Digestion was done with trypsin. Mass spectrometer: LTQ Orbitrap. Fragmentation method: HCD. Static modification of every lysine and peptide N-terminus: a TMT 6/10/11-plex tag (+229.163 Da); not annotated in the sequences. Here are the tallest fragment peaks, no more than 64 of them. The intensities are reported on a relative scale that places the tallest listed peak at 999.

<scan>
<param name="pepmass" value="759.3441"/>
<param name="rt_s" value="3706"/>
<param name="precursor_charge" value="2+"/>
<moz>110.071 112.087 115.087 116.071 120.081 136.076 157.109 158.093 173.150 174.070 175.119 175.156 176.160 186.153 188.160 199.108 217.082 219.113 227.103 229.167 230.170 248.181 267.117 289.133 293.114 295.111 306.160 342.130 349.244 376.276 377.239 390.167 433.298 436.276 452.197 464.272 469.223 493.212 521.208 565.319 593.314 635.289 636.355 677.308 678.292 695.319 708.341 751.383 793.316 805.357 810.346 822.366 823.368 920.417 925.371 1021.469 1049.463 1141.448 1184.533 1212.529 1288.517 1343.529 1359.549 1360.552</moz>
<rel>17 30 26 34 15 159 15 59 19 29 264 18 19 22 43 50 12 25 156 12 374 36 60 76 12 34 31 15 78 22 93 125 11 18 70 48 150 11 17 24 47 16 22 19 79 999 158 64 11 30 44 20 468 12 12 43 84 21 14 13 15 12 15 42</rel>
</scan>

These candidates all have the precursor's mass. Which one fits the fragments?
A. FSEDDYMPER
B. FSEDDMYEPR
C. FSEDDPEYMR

C.

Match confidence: 0.99
Marked peaks: y1 at 175.119, y2 at 306.160, y3 at 469.223, y5 at 695.319, y6 at 810.346, y7 at 925.371, y9 at 1141.448, b1 at 377.239, b2 at 464.272, b3 at 593.314, b4 at 708.341, b5 at 823.368, b6 at 920.417, b7 at 1049.463, b8 at 1212.529, y1-H2O at 157.109, y1-NH3 at 158.093, y2-NH3 at 289.133, y3-NH3 at 452.197, y5-H2O at 677.308, y5-NH3 at 678.292, y6-NH3 at 793.316, b5-H2O at 805.357, a1 at 349.244, a2 at 436.276, a3 at 565.319, a7 at 1021.469, a8 at 1184.533, PE-CO internal at 199.108, SE internal at 217.082, PE internal at 227.103, YM-CO internal at 267.117, EY internal at 293.114, YM internal at 295.111, DPE internal at 342.130, PEY internal at 390.167, PEYM internal at 521.208, immonium R-NH3 at 112.087, immonium F at 120.081, immonium Y at 136.076, tag ion at 230.170